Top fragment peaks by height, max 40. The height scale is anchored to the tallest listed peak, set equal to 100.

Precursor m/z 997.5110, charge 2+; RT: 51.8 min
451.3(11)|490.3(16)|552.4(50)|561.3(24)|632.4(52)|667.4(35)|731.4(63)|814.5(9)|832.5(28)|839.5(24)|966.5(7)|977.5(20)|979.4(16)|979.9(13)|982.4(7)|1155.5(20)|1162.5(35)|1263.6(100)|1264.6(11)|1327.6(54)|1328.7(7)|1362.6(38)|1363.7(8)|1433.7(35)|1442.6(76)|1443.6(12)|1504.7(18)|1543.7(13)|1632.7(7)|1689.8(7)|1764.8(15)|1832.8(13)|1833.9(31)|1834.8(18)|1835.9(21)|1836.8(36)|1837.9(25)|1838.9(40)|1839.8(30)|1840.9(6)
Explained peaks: y(1) +K[TMTpro] (451.3), y(2) +T (552.4), y(3) +D (667.4), y(5) +GD (839.5), y(7) +YC[Carbamidomethyl] (1162.5), y(8) +T (1263.6), y(9) +V (1362.6), y(10) +A (1433.7), y(11) +A (1504.7), y(13) +GA (1632.7), b(3) +[TMTpro]-GGA (490.3), b(4) +A (561.3), b(5) +A (632.4), b(6) +V (731.4), b(7) +T (832.5), b(9) +YC[Carbamidomethyl] (1155.5), b(11) +GD (1327.6), b(12) +D (1442.6), b(13) +T (1543.7), y(6)-NH3 (982.4), b(7)-H2O (814.5), b(8)-H2O (977.5), y(8) M+1 (1264.6), b(11) M+1 (1328.7), y(9) M+1 (1363.7), b(12) M+1 (1443.6)
Candidates:
1) [TMTpro]-GGAAAVTYC[Carbamidomethyl]GDDTK[TMTpro] | secure, 99%
Mods: a TMTpro tag on the N-terminus, carbamidomethylation on C9 and a TMTpro tag on K14
Chemical formula: C72[13C]14H138N18[15N]4O29S
Calculated monoisotopic mass: 1993.0072 Da
Matched intensity: 73%
Cleavages seen: 10 of 13
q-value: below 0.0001
From protein: Lipoprotein (KY5_3823, A0A291QAW0)
Position in protein: 157-170
Precursor neutral mass: 1993.007 Da
Stretches of unproven order: G2-A3, Y8-C9, G10-D11

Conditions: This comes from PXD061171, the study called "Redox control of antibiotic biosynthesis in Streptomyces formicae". Source organism: Streptomyces formicae. The sample: material: whole-cell biomass; medium: SFM agar; time: 5 days growth. Digestion of the proteins employed trypsin. Which instrument and fragmentation? Orbitrap Eclipse and CID. Fragment tolerance: 0.5 m/z.